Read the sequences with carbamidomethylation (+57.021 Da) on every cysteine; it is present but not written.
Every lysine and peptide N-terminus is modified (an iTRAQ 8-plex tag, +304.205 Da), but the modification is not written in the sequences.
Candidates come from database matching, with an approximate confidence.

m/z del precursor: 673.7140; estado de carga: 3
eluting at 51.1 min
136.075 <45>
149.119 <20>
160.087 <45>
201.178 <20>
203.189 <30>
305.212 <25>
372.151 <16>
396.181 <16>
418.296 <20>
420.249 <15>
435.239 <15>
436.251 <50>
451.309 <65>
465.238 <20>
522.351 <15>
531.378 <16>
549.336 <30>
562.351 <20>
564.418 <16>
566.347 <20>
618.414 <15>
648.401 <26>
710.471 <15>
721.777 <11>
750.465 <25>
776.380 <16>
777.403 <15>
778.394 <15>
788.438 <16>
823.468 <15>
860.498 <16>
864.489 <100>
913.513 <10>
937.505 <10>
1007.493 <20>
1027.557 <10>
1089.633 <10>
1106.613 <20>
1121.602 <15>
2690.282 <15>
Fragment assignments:
| m/z | ion |
|---|---|
| 451.309 | y1 +K |
| 566.347 | y2 +D |
| 750.465 | y4 +AL |
| 913.513 | y5 +Y |
| 436.251 | b1 +M |
| 549.336 | b2 +L |
| 648.401 | b3 +V |
| 864.489 | b5 +TD |
| 1106.613 | b7 +LE |
| 136.075 | imm Y |
| 305.212 | intact tag |
Call: MLVTDLEYALDK (prob. 0.99)
PTMs: only the fixed ones | Precursor error: -0.9 ppm | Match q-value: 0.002 | Protein match: Nonsense-mediated mRNA decay factor SMG7 (Smg7, Q5RJH6) | Residues: 43-54 | Protein's organism: Mus musculus | Precursor neutral mass: 2018.120 Da | Order not fixed by the main ion series: T4-D5, L6-E7, A9-L10

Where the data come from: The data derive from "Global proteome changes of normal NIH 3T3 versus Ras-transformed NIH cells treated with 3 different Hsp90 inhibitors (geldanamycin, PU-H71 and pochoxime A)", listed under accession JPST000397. Species: Mus musculus. Experimental condition: material: cultured fibroblast cells; time: 24 h treatment; medium: DMEM with 10% fetal bovine serum; mixed in run: normal NIH-3T3 and Ras-transformed NIH-3T3 cells treated with vehicle (DMSO), geldanamycin, PU-H71 or pochoxime A. The digesting enzyme was trypsin. Instrument = TripleTOF 5600.